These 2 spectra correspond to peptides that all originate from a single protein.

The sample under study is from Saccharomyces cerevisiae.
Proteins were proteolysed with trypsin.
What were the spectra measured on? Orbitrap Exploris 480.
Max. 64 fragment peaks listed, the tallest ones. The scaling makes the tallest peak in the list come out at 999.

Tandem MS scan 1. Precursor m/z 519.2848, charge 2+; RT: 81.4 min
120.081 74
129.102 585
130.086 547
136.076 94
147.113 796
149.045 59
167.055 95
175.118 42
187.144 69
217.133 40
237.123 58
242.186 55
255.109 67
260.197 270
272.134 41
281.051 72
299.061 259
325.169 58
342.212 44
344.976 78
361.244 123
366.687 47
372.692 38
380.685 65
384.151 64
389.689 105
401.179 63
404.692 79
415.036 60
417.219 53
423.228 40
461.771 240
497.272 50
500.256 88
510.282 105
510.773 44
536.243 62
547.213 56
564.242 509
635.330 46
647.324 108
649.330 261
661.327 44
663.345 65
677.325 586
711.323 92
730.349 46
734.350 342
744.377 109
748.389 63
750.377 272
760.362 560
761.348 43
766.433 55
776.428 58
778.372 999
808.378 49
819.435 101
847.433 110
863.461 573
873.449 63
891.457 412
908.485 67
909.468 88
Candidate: DREYITLK
Probability: 99%
Assigned peaks: y1-H2O 129.102, y1-NH3 130.086, imm Y 136.076, y1 147.113, y2-H2O 242.186, b2-NH3 255.109, y2 260.197, b2 272.134, y3 361.244, b6-H2O++ 380.685, b3-NH3 384.151, b6++ 389.689, b3 401.179, y7++ 461.771, precursor-H2O++ 510.282, precursor-NH3++ 510.773, a4 536.243, b4-NH3 547.213, b4 564.242, a5 649.330, b5 677.325, a6 750.377, b6-H2O 760.362, b6-NH3 761.348, y6 766.433, b6 778.372, a7 863.461, b7-H2O 873.449, b7 891.457

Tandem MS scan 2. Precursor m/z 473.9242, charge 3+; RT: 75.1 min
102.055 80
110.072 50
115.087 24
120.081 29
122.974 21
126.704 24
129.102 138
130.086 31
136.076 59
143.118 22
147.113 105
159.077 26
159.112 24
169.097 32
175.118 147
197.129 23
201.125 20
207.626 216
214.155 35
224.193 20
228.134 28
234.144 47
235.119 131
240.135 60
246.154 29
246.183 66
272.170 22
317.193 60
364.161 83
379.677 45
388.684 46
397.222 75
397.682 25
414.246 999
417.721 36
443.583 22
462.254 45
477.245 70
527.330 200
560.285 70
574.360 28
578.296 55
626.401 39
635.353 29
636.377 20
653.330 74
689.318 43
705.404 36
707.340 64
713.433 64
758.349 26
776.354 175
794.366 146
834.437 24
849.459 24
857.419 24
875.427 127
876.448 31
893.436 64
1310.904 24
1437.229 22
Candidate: PHELTESVLPAAR
Probability: 99%
Assigned peaks: imm E 102.055, imm H 110.072, internal PA 169.097, y1 175.118, y4++ 207.626, b2 235.119, internal PAA 240.135, y2 246.154, y3 317.193, b3 364.161, b7-H2O++ 388.684, y4-NH3 397.222, y4 414.246, b4 477.245, y5 527.330, b5-H2O 560.285, b5 578.296, y6 626.401, b6-H2O 689.318, b6 707.340, y7 713.433, b7-H2O 776.354, b7 794.366, b8-H2O 875.427, b8 893.436

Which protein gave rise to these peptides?
Cytochrome b-c1 complex subunit 2, mitochondrial (QCR2, P07257).

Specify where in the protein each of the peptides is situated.
DREYITLK (83-90), PHELTESVLPAAR (116-128).

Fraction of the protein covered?
The sequence coverage is 21 of 368 residues, equal to 6%.